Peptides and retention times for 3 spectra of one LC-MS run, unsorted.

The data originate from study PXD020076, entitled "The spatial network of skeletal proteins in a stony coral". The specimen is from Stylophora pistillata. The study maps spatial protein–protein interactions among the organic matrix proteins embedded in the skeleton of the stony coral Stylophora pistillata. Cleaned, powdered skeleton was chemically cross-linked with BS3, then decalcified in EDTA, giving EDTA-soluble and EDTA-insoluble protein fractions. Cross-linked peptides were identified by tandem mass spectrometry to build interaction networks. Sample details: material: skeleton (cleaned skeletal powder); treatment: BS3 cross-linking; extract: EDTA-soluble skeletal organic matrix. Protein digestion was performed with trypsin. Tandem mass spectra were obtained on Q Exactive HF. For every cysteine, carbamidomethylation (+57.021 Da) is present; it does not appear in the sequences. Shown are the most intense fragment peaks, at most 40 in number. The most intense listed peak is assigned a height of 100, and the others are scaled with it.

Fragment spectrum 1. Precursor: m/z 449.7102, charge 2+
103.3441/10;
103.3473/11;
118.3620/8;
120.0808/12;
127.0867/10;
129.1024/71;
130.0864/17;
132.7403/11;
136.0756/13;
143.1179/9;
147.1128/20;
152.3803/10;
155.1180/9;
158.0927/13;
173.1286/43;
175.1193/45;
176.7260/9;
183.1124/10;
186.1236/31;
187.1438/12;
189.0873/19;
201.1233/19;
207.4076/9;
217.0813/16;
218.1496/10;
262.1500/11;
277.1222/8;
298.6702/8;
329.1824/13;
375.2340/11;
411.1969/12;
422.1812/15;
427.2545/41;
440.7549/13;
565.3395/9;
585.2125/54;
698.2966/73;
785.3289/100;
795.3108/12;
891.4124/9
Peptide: LSLM(+31.99)CSR
Chance of being right: 0.90
Runners-up: none in contention
Identified fragments: 158.0927: y1-NH3 | 173.1286: a2 | 175.1193: y1 | 183.1124: b2-H2O | 201.1233: b2 | 262.1500: y2 | 277.1222: int LM(+31.99) | 422.1812: y3 | 585.2125: y4 | 698.2966: y5 | 785.3289: y6
RT (min): 37.4

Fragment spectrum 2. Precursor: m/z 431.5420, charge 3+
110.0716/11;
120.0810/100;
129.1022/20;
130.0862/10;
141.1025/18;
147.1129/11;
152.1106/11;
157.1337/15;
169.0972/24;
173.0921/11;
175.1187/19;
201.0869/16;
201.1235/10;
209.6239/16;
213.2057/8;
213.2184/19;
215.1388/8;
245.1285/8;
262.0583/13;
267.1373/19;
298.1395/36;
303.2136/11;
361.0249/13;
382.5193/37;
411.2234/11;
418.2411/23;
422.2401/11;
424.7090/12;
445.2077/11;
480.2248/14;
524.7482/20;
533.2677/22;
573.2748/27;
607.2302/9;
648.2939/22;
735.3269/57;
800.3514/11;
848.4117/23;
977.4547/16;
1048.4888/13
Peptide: FPAEISDDDRK
Chance of being right: 0.99
Runners-up: none in contention
Identified fragments: 120.0810: immonium F | 129.1022: y1-H2O | 130.0862: y1-NH3 | 141.1025: int PA-CO | 147.1129: y1 | 152.1106: y2^2 | 169.0972: int PA | 173.0921: int AE-CO | 201.0869: int AE | 201.1235: int IS | 209.6239: y3^2 | 245.1285: b2 | 267.1373: y4^2 | 298.1395: int PAE | 303.2136: y2 | 382.5193: y10^3 | 411.2234: int PAEI | 418.2411: y3 | 424.7090: y7^2 | 445.2077: b4 | 480.2248: y8-H2O^2 | 524.7482: y9^2 | 533.2677: y4 | 573.2748: y10^2 | 648.2939: y5 | 735.3269: y6 | 848.4117: y7 | 977.4547: y8 | 1048.4888: y9
RT (min): 40.1

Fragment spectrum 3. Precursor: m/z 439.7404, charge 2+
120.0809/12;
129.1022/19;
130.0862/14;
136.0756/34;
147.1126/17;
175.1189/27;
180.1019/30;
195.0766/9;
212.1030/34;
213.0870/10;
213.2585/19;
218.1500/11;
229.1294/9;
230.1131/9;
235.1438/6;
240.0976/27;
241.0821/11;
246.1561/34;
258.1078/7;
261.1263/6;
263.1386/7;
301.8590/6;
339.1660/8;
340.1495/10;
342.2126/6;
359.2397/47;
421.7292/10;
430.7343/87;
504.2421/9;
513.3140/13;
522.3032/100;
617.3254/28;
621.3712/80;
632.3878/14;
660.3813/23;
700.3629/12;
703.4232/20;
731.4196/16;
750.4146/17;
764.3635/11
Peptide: QQ(+0.98)VYLAR
Chance of being right: 0.90
Runners-up: Q(+0.98)QVYLAR (prob. 0.10)
Same sequence; the site is what is uncertain.
Identified fragments (top candidate): 136.0756: immonium Y | 175.1189: y1 | 229.1294: y2-NH3 | 230.1131: a2 | 235.1438: int VY-CO | 240.0976: b2-H2O | 241.0821: b2-NH3 | 246.1561: y2 | 258.1078: b2 | 263.1386: int VY | 339.1660: b3-H2O | 340.1495: b3-NH3 | 342.2126: y3-NH3 | 359.2397: y3 | 430.7343: p-H2O^2 | 522.3032: y4 | 621.3712: y5 | 750.4146: y6
RT (min): 38.1